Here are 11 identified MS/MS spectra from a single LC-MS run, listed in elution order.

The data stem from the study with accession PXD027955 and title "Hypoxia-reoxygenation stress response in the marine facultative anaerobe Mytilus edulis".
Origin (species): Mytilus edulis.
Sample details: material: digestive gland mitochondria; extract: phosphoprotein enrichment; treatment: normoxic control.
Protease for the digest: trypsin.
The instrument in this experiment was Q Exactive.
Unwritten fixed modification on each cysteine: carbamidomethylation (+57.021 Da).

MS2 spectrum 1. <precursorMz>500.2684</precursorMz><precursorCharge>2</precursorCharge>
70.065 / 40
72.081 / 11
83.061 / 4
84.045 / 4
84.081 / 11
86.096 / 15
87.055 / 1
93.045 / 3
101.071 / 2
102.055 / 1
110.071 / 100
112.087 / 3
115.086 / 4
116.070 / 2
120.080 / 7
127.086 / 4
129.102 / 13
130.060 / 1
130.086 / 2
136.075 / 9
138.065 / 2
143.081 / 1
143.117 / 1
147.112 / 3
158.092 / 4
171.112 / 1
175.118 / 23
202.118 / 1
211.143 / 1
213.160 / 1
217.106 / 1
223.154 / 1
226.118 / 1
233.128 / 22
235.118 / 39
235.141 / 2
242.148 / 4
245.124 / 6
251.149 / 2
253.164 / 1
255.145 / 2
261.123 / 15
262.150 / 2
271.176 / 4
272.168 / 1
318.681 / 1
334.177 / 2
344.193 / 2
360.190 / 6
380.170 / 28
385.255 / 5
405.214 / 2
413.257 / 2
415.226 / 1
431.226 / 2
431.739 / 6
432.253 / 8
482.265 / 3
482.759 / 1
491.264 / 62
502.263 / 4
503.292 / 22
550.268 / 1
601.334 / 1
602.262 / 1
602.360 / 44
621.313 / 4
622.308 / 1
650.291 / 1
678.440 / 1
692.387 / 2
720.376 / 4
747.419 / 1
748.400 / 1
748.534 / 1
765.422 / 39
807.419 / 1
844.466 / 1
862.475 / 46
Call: HPYVAAVSR
Match probability: 0.90
Modifications: none | Molecular formula: C45H70N14O12 | Bonds covered: 7 of 8 | Residues the ladder does not order: A6-V7
Assignments: 70.065: imm P | 72.081: imm V | 110.071: imm H | 112.087: imm R-NH3 | 115.086: int. AA-CO | 136.075: imm Y | 143.081: int. AA | 143.117: int. VA-CO | 158.092: y1-NH3 | 171.112: int. VA | 175.118: y1 | 217.106: b2-H2O | 233.128: int. PY-CO | 235.118: b2 | 242.148: int. VAA | 245.124: y2-NH3 | 261.123: int. PY | 262.150: y2 | 334.177: int. YVA | 344.193: y3-NH3 | 360.190: int. PYV | 380.170: b3-H2O | 405.214: int. YVAA | 415.226: y4-NH3 | 431.226: int. PYVA | 431.739: y8++ | 432.253: y4 | 491.264: p-H2O++ | 502.263: int. PYVAA | 503.292: y5 | 601.334: int. PYVAAV | 602.360: y6 | 621.313: b6-H2O | 720.376: b7-H2O | 747.419: y7-H2O | 748.400: y7-NH3 | 765.422: y7 | 807.419: b8-H2O | 844.466: y8-H2O | 862.475: y8

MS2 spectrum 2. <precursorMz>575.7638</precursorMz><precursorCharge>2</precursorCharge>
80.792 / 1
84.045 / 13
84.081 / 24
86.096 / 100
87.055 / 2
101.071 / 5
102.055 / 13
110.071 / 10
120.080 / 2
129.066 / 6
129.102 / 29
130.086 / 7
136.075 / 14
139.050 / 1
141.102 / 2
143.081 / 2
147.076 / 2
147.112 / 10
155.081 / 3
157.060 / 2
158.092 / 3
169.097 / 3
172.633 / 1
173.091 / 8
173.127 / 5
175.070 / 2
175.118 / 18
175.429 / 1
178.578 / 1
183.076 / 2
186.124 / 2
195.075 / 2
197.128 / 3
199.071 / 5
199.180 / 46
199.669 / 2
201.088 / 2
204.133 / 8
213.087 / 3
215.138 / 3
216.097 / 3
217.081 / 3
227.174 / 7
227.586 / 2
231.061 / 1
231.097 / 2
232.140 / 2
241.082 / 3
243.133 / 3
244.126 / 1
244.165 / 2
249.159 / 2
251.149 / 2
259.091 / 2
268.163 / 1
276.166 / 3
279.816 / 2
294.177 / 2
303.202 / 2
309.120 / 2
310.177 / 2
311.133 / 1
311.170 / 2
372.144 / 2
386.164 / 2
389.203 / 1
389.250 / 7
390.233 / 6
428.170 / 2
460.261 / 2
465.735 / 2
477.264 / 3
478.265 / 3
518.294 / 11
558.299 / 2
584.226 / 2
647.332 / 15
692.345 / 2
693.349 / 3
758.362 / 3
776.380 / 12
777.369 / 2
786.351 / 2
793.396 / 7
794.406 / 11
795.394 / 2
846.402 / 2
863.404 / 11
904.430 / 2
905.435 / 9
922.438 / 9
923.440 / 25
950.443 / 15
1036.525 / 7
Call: EASSEEELTR
Match probability: 0.99
Modifications: none | Molecular formula: C45H75N13O22 | Bonds covered: 8 of 9 | Residues the ladder does not order: E1-A2
Assignments: 84.045: imm E-H2O | 86.096: imm L/I | 102.055: a1 | 158.092: y1-NH3 | 173.091: a2 | 175.118: y1 | 183.076: b2-H2O | 201.088: b2 | 276.166: y2 | 389.250: y3 | 518.294: y4 | 647.332: y5 | 758.362: y6-H2O | 776.380: y6 | 863.404: y7 | 950.443: y8

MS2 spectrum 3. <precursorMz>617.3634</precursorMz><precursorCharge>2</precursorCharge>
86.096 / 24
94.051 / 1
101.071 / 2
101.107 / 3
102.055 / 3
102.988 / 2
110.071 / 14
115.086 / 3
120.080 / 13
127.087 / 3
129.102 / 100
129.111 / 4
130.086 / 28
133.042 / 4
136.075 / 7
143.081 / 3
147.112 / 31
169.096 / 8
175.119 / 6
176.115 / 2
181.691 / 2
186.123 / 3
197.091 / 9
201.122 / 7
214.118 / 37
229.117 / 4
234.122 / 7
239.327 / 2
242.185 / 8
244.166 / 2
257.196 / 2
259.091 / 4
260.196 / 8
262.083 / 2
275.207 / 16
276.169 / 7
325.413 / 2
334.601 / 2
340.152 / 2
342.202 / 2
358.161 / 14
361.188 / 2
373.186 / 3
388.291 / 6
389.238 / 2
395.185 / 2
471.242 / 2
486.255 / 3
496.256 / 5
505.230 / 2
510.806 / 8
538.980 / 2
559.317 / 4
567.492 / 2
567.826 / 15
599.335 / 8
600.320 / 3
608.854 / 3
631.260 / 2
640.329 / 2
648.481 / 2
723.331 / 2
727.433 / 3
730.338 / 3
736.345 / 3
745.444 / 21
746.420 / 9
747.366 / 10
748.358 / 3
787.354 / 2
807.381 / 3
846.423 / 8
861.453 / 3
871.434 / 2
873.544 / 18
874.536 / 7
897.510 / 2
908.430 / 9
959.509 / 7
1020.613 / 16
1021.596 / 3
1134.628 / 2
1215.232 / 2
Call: VNFKEEVIKK
Match probability: 0.99
Modifications: none | Molecular formula: C57H96N14O16 | Bonds covered: 8 of 9 | Residues the ladder does not order: none
Assignments: 86.096: imm L/I | 101.107: imm K | 102.055: imm E | 120.080: imm F | 129.102: y1-H2O | 130.086: y1-NH3 | 147.112: y1 | 186.123: a2 | 197.091: b2-NH3 | 201.122: int. EV-CO | 214.118: b2 | 229.117: int. EV | 242.185: int. IK | 257.196: y2-H2O | 259.091: int. EE | 275.207: y2 | 276.169: int. FK | 340.152: int. EEV-H2O | 342.202: int. EVI | 358.161: int. EEV | 361.188: b3 | 388.291: y3 | 471.242: int. EEVI | 486.255: int. KEEV | 510.806: y8++ | 559.317: y9-NH3++ | 567.826: y9++ | 600.320: b5-H2O | 608.854: p-NH3++ | 727.433: y6-H2O | 730.338: b6-NH3 | 745.444: y6 | 747.366: b6 | 846.423: b7 | 873.544: y7 | 959.509: b8 | 1020.613: y8

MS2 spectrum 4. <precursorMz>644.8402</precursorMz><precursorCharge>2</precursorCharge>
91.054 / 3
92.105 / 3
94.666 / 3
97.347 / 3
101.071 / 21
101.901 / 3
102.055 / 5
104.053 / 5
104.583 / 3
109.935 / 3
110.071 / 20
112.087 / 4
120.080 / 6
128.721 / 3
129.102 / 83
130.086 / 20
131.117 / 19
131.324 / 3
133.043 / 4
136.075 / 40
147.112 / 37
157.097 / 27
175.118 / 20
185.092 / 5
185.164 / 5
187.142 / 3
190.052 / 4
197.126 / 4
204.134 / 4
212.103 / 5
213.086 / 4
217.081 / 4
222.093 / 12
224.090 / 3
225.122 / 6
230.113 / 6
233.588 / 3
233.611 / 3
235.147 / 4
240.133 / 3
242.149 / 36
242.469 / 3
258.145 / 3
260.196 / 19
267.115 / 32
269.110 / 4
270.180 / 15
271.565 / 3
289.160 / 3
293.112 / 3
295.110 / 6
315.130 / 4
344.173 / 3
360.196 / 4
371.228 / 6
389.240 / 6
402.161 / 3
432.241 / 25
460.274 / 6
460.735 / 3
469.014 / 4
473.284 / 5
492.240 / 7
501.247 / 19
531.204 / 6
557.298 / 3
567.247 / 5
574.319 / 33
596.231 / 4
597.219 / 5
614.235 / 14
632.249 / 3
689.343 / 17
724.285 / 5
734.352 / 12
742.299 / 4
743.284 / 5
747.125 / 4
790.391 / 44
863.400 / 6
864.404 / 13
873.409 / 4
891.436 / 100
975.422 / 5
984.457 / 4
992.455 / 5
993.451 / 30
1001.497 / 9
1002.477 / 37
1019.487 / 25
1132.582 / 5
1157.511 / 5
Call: GVIQTTDNAEIK
Match probability: 0.99
Modifications: none | Molecular formula: C54H93N15O21 | Bonds covered: 10 of 11 | Residues the ladder does not order: G1-V2
Assignments: 101.071: imm Q | 102.055: imm E | 129.102: a2 | 130.086: y1-NH3 | 147.112: y1 | 157.097: b2 | 212.103: int. QT-H2O | 217.081: int. TD | 230.113: int. QT | 242.149: int. IQ | 260.196: y2 | 270.180: b3 | 315.130: int. NAE | 371.228: y3-H2O | 389.240: y3 | 402.161: int. TDNA | 460.274: y4 | 501.247: y9-H2O++ | 574.319: y5 | 689.343: y6 | 790.391: y7 | 891.436: y8 | 1002.477: y9-NH3 | 1019.487: y9 | 1132.582: y10

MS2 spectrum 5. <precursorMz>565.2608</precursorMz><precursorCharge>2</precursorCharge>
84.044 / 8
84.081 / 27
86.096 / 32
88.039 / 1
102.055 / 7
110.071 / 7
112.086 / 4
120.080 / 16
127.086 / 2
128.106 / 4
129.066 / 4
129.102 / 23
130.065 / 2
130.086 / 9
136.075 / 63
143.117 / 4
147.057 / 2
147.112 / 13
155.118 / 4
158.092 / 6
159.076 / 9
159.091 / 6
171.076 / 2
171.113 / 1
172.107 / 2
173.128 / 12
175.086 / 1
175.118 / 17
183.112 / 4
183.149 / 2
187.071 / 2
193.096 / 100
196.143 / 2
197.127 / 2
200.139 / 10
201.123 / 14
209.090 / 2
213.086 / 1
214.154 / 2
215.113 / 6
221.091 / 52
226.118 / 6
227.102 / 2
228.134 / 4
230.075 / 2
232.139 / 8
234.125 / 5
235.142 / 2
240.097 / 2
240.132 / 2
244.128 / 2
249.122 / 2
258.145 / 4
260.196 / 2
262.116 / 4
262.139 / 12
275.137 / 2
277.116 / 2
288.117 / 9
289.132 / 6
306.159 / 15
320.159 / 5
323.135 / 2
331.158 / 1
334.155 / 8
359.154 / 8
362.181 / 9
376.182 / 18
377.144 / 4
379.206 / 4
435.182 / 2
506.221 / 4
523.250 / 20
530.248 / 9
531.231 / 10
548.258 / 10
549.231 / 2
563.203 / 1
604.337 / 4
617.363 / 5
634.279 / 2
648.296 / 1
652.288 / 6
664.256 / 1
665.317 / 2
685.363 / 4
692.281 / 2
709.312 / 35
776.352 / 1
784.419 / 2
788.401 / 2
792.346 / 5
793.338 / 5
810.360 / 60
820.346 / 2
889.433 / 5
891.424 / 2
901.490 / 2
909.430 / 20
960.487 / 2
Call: GYVTGEFNDK
Match probability: 0.99
Modifications: none | Molecular formula: C50H72N12O18 | Bonds covered: 8 of 9 | Residues the ladder does not order: G1-Y2
Assignments: 84.044: imm E-H2O | 84.081: imm K-NH3 | 88.039: imm D | 102.055: imm E | 120.080: imm F | 129.102: y1-H2O | 130.086: y1-NH3 | 136.075: imm Y | 147.112: y1 | 159.076: int. TG | 173.128: int. VT-CO | 183.112: int. VT-H2O | 187.071: int. GE | 193.096: a2 | 201.123: int. VT | 221.091: b2 | 230.075: int. ND | 234.125: int. FN-CO | 240.132: int. VTG-H2O | 244.128: y2-H2O | 249.122: int. EF-CO | 258.145: int. VTG | 262.116: int. FN | 262.139: y2 | 277.116: int. EF | 288.117: int. TGE | 320.159: b3 | 359.154: y3-NH3 | 376.182: y3 | 377.144: int. FND | 506.221: y4-NH3 | 523.250: y4 | 634.279: y5-H2O | 652.288: y5 | 692.281: y6-NH3 | 709.312: y6 | 792.346: y7-H2O | 793.338: y7-NH3 | 810.360: y7 | 891.424: y8-H2O | 909.430: y8

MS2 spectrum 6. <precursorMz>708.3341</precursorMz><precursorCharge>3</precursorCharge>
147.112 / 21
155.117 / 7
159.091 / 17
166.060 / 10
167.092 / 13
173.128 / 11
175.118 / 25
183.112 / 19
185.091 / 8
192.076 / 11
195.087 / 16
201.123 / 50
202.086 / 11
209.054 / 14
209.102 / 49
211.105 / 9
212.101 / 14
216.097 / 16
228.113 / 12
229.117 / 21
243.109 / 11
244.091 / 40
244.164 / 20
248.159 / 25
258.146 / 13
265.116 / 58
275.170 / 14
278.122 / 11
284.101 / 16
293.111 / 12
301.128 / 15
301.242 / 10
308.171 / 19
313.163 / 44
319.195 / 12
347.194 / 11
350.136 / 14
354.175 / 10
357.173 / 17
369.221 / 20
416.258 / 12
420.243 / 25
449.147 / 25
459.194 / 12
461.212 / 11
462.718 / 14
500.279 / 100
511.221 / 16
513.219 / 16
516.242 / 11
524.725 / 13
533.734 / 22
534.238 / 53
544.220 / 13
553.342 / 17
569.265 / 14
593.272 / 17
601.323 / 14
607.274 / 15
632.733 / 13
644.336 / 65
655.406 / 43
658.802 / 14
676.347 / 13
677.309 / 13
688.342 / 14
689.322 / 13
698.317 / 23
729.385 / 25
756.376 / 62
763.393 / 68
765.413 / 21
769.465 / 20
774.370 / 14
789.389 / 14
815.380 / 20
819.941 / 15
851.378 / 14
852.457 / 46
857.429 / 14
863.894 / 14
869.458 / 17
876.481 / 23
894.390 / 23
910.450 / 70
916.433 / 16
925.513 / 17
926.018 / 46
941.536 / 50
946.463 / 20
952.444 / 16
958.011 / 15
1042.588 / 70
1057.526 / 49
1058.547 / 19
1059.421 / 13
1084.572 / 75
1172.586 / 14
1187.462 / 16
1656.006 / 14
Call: YEGHTLNHNFFSQQTATK
Match probability: 0.99
Modifications: none | Molecular formula: C94H135N27O30 | Bonds covered: 11 of 17 | Residues the ladder does not order: Y1-E2, H4-N7, S12-Q14
Assignments: 147.112: y1 | 248.159: y2 | 265.116: a2 | 293.111: b2 | 319.195: y3 | 350.136: b3 | 420.243: y4 | 513.219: int. NHNF | 524.725: b9-H2O++ | 533.734: b9++ | 607.274: b10++ | 763.393: y7 | 815.380: b7 | 894.390: b15-NH3++ | 910.450: y8 | 952.444: b8 | 1057.526: y9

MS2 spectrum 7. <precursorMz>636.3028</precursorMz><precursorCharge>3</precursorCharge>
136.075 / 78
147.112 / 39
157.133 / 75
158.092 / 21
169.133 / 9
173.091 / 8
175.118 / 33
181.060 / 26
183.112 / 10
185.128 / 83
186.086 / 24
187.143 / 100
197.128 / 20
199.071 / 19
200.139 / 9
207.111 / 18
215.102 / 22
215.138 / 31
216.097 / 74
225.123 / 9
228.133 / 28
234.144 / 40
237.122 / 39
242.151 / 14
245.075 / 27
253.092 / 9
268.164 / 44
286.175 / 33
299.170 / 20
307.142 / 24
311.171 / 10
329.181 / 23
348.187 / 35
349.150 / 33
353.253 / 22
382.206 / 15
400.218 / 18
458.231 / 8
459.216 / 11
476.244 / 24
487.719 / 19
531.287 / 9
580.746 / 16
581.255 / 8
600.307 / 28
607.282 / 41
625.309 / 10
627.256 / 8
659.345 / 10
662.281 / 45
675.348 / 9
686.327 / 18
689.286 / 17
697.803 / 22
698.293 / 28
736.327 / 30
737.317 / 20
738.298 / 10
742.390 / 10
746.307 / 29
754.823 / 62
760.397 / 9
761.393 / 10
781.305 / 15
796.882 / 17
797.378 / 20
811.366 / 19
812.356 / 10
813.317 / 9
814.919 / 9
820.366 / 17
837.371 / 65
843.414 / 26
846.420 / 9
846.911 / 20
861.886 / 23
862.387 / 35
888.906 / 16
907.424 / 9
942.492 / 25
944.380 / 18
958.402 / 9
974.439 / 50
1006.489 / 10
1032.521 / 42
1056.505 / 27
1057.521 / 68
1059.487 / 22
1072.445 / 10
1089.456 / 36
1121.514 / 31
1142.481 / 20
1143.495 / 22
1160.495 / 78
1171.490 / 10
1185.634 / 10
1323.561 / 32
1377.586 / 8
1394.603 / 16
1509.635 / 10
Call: LATLNAYADHTEMQNSK
Match probability: 0.99
Modifications: none | Molecular formula: C80H127N23O29S | Bonds covered: 15 of 16 | Residues the ladder does not order: L1-A2
Assignments: 136.075: imm Y | 147.112: y1 | 157.133: a2 | 158.092: int. NA-CO | 173.091: int. AT | 185.128: b2 | 186.086: int. NA | 187.143: int. TL-CO | 197.128: int. TL-H2O | 200.139: int. LN-CO | 215.138: int. TL | 228.133: int. LN | 234.144: y2 | 253.092: int. DH | 268.164: b3-H2O | 286.175: b3 | 299.170: int. LNA | 311.171: int. TLN-H2O | 329.181: int. TLN | 348.187: y3 | 349.150: int. NAY | 400.218: int. ATLN | 458.231: y4-H2O | 459.216: y4-NH3 | 476.244: y4 | 487.719: y8++ | 580.746: y10++ | 607.282: y5 | 662.281: y11++ | 689.286: y12-NH3++ | 697.803: y12++ | 736.327: y6 | 746.307: y13-NH3++ | 754.823: y13++ | 811.366: y14++ | 837.371: y7 | 861.886: y15++ | 862.387: y15++ M+1 | 974.439: y8 | 1089.456: y9 | 1142.481: y10-H2O | 1160.495: y10 | 1323.561: y11 | 1394.603: y12

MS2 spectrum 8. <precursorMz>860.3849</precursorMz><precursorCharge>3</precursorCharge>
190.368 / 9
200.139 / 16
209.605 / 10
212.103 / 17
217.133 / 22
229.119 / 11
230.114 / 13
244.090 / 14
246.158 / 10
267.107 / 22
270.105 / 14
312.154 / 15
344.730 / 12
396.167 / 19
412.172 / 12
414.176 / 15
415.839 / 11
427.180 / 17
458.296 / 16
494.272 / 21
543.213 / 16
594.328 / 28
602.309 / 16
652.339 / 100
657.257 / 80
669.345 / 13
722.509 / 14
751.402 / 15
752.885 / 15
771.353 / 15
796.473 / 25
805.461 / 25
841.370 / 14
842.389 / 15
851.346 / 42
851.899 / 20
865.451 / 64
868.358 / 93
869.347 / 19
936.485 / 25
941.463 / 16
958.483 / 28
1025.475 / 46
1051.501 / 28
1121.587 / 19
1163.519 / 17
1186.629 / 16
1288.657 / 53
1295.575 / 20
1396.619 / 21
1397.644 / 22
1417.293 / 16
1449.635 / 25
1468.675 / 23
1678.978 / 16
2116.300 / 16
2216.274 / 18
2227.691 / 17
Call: HEFENPNPFATDEDANVASVGYR
Match probability: 0.99
Modifications: none | Molecular formula: C112H159N31O40 | Bonds covered: 13 of 22 | Residues the ladder does not order: H1-E2, P6-N7, P8-A10, D12-E13, A18-S19, V20-R23
Assignments: 212.103: int. NP | 244.090: int. EN | 267.107: b2 | 396.167: b3-H2O | 414.176: b3 | 494.272: y4 | 543.213: b4 | 652.339: y6 | 657.257: b5 | 751.402: y7 | 851.346: b7-NH3 | 865.451: y8 | 868.358: b7 | 936.485: y9 | 1051.501: y10 | 1163.519: y11-NH3 | 1295.575: y12 | 1396.619: y13 | 1449.635: y14-H2O

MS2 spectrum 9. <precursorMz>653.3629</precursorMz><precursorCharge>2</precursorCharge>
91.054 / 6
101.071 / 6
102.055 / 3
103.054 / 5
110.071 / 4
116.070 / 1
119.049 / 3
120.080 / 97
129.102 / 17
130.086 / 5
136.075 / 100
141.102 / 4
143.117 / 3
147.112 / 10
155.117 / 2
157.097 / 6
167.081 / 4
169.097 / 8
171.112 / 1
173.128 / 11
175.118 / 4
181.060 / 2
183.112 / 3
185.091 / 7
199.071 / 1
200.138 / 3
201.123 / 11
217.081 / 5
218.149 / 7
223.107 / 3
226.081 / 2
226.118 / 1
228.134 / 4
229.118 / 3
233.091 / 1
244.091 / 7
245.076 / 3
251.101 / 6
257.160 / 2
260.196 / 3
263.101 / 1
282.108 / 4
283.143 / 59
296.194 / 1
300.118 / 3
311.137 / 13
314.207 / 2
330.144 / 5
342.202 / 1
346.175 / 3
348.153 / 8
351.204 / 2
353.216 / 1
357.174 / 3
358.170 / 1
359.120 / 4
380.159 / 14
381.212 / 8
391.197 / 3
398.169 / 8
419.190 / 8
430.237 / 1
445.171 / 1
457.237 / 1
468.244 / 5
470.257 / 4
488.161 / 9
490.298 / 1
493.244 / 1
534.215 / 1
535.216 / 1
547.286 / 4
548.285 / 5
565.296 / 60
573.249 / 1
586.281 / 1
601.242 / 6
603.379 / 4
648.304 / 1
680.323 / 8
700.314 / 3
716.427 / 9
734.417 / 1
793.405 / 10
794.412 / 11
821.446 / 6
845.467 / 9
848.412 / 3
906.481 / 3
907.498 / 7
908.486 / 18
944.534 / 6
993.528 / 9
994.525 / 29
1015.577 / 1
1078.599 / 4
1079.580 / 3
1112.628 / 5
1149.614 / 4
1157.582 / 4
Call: GVAGISSMLTLTR
Match probability: 0.90
Modifications: none | Molecular formula: C55H100N16O18S | Bonds covered: 8 of 12 | Residues the ladder does not order: G1-V2, G4-I5, T10-T12
Assignments: 129.102: a2 | 157.097: b2 | 175.118: y1 | 200.138: a3 | 228.134: b3 | 490.298: y4 | 603.379: y5 | 734.417: y6 | 821.446: y7 | 908.486: y8 | 1078.599: y10 | 1149.614: y11
Probable second peptide in the scan: FYSLLDPSYAK/2 at m/z 652.33, with 147.112: y1 | 218.149: y2 | 311.137: b2 | 381.212: y3 | 398.169: b3 | 468.244: y4 | 565.296: y5 | 680.323: y6 | 793.405: y7 | 993.528: y9

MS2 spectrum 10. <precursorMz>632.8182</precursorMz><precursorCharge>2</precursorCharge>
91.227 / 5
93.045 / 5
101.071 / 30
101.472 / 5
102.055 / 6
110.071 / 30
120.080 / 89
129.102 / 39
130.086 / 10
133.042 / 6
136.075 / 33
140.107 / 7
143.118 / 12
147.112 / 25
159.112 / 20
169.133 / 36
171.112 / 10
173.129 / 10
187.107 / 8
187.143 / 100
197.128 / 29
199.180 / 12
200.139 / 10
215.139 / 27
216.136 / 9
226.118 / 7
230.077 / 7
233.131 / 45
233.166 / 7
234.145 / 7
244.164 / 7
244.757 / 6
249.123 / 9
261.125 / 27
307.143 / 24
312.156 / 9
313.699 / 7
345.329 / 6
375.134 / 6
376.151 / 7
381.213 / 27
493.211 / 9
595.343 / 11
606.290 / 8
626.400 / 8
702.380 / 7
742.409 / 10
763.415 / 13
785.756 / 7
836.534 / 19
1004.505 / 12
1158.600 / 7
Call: M(+15.99)LDFFTIFSK
Match probability: 0.99
Modifications: oxidation on M1 | Molecular formula: C61H89N11O16S | Bonds covered: 7 of 9 | Residues the ladder does not order: M1-L2, T6-I7
Assignments: 120.080: imm F | 129.102: y1-H2O | 130.086: y1-NH3 | 147.112: y1 | 197.128: b2-CH4SO | 216.136: y2-H2O | 233.131: a2 | 234.145: y2 | 261.125: b2 | 312.156: b3-CH4SO | 376.151: b3 | 381.213: y3 | 595.343: y5 | 606.290: b5-CH4SO | 742.409: y6 | 1004.505: y8

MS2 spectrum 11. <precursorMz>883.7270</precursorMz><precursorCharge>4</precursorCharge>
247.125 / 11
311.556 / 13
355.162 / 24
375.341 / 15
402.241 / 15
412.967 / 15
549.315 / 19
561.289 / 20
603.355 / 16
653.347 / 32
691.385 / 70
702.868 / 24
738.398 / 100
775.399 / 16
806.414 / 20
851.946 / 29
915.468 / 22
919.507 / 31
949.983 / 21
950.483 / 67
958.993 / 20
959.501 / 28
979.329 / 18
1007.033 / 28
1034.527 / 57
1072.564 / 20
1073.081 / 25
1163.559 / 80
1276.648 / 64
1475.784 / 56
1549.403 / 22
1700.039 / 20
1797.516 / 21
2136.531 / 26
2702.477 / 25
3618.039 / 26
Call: GLSDDRLNHLLAVAPEQSIILLEDIDAAFLNR
Match probability: 0.90
Modifications: none | Molecular formula: C156H255N43O50 | Bonds covered: 13 of 31 | Residues the ladder does not order: G1-L10, L11-A12, V13-A14, P15-Q17, L30-R32
Assignments: 355.162: b4-H2O | 402.241: y3 | 549.315: y4 | 561.289: b10++ | 653.347: b12++ | 691.385: y6 | 738.398: b14++ | 806.414: y7 | 915.468: b17++ | 919.507: y8 | 949.983: b18-H2O++ | 950.483: b18-NH3++ | 958.993: b18++ | 959.501: b18++ M+1 | 1007.033: b19-NH3++ | 1034.527: y9 | 1163.559: y10 | 1276.648: y11 | 1475.784: b14